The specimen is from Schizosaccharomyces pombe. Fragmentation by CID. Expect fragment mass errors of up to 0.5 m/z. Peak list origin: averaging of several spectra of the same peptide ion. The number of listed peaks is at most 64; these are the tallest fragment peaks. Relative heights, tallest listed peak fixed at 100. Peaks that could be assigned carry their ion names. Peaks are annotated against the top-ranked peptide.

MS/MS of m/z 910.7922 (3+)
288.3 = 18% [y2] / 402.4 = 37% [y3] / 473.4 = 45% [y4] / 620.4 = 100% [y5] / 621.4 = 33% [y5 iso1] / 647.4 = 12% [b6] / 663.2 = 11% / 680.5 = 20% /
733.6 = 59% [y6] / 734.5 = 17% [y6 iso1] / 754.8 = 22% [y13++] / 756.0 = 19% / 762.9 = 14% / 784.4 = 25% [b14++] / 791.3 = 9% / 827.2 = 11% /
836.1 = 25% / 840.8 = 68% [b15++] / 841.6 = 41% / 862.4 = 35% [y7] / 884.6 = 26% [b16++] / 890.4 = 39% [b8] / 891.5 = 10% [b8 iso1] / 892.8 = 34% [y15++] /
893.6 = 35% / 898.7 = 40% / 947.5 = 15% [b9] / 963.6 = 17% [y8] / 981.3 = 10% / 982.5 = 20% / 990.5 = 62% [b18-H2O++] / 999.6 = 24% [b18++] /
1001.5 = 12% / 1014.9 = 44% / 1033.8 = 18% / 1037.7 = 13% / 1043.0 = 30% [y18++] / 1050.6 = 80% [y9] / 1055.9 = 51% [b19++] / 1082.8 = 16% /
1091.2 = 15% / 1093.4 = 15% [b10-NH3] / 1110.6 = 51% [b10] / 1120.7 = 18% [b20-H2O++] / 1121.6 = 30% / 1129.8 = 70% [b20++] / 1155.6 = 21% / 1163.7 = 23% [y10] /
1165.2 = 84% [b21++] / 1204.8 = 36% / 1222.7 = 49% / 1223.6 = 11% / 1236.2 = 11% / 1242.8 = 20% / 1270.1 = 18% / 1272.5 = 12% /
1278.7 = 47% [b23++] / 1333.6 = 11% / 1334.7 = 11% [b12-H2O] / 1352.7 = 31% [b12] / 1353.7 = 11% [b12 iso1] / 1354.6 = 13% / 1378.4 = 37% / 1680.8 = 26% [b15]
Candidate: AVSFLENEGYLESQISTELFANLR
Confidence in the match: 99%
Molecular formula: C122H188N30O41
Intensity explained: 66%
Bond coverage: 16 of 23
Protein's organism: Schizosaccharomyces pombe